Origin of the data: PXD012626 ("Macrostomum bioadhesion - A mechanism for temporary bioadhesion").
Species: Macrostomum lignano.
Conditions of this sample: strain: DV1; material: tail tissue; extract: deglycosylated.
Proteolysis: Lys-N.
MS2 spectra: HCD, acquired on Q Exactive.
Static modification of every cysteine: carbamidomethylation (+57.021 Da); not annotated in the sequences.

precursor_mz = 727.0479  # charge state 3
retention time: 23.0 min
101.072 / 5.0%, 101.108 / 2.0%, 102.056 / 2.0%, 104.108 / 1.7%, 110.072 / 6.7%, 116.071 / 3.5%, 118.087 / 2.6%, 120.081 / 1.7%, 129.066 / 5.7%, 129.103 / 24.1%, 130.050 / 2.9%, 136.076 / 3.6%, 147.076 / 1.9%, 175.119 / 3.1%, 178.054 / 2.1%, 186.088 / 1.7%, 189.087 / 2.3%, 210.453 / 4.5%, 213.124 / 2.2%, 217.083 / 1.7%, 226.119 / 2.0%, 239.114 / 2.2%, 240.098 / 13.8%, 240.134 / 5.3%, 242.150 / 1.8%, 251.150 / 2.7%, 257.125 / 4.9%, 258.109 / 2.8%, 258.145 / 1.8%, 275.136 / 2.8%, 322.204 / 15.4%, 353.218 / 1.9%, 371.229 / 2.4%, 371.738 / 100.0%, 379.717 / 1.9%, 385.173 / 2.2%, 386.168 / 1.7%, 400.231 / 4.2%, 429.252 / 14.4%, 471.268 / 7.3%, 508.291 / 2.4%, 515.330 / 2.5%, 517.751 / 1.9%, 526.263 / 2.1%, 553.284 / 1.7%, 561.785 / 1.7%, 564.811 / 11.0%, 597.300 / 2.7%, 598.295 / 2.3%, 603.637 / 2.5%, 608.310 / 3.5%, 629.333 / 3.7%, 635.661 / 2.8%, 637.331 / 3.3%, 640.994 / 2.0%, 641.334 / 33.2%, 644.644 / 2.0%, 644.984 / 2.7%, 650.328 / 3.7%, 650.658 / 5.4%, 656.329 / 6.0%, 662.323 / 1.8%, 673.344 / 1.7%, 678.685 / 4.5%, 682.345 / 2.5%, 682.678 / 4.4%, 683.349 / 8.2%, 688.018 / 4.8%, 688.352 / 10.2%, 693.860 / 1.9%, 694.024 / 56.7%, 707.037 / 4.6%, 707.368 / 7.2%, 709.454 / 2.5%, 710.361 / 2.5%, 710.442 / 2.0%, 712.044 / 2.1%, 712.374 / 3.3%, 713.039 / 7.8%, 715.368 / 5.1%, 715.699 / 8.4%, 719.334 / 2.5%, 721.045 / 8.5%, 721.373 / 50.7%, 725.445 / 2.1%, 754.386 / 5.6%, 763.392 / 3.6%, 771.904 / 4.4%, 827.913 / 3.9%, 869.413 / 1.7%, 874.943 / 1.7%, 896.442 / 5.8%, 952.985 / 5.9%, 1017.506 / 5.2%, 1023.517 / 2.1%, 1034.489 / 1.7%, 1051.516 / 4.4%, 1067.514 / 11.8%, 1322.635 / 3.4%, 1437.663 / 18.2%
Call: KELHEREEAAEDARRQLV
Confidence: 0.99
Also possible: none
PTMs: none
Precursor error: +3.5 ppm
Matched intensity: 51%
Observed mass: 2178.122 Da
Order not fixed by the main ion series: K1-E2, R6-E7, A13-R14, R15-L17
Fragment annotation: 118.09 (y1), 515.33 (y4), 371.74 (y6++), 429.25 (y7++), 564.81 (y10++), 629.33 (y11++), 771.90 (y13++), 603.64 (y15+++), 641.33 (y16+++), 258.15 (b2), 371.23 (b3), 508.29 (b4), 637.33 (b5), 1051.52 (b8), 526.26 (b8++), 561.79 (b9++), 597.30 (b10++), 1322.64 (b11), 1437.66 (b12), 719.33 (b12++), 725.45 (y6-NH3), 763.39 (y13-NH3++), 827.91 (y14-NH3++), 896.44 (y15-NH3++), 952.99 (y16-NH3++), 1017.51 (y17-NH3++), 240.13 (b2-H2O), 353.22 (b3-H2O), 1034.49 (b8-NH3), 517.75 (b8-NH3++), 101.11 (a1), 1023.52 (a8), 721.05 (precursor-H2O+++), 721.37 (precursor-NH3+++), 242.15 (int(QL)), 251.15 (int(LH)), 101.07 (imm. Q), 102.06 (imm. E), 110.07 (imm. H)